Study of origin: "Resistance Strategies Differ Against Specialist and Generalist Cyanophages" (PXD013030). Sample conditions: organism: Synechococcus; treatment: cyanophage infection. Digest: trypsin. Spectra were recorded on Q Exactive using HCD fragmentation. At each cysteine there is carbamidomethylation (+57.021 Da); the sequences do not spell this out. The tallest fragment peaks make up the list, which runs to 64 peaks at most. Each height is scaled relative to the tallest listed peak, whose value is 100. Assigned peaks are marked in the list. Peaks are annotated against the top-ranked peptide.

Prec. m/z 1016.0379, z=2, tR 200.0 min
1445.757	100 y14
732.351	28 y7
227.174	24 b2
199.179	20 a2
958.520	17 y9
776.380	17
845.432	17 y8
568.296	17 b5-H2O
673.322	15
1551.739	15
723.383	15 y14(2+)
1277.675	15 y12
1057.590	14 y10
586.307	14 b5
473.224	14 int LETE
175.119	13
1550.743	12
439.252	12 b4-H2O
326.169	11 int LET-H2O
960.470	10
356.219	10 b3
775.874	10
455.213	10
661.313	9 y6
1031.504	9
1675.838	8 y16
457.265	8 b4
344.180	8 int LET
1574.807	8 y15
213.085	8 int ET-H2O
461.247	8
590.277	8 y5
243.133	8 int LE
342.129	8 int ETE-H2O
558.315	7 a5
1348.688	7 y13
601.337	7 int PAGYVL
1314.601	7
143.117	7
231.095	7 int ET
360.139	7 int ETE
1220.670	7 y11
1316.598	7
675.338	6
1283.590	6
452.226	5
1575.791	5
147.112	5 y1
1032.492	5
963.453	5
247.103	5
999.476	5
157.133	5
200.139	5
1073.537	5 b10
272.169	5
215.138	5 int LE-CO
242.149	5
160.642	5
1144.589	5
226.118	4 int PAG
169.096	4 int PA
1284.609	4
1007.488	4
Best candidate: ILETEPAGYVLIAANEAEK, probability 0.99
PTMs: none
Mass error: +2.0 ppm
Backbone bonds with an ion: 14 of 18
Order taken from the database: N15-E18